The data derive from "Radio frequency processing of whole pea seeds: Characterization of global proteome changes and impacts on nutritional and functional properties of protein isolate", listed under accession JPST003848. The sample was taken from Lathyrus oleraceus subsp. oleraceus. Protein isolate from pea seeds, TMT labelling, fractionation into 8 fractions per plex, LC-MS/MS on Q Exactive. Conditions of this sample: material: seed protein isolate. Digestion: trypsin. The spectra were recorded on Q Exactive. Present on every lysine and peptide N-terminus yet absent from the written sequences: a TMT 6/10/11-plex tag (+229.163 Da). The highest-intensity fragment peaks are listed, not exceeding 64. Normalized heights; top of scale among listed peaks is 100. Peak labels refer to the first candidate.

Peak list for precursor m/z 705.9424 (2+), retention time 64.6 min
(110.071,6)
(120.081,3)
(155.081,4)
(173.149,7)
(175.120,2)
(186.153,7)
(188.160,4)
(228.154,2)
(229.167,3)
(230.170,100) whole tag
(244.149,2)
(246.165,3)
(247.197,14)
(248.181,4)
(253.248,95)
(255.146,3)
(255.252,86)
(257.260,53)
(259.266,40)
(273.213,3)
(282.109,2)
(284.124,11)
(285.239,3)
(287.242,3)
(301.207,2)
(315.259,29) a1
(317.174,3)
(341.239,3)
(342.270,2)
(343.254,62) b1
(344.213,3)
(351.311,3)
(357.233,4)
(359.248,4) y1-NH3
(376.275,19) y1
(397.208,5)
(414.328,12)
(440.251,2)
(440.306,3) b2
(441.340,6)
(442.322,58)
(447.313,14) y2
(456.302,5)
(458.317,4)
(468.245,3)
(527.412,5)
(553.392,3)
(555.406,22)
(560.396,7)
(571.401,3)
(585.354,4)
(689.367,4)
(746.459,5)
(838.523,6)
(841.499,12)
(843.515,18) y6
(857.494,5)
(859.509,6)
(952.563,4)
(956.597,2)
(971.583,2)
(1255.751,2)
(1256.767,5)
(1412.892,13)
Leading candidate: IPQLPADAK
Probability correct: 95%
Elemental formula: C59[13C]8H113N13[15N]2O17 | Calculated mass: 1409.8648 Da | Error: +3.9 ppm | Intensity explained: 30% | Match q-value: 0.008 | Precursor neutral mass: 1409.870 Da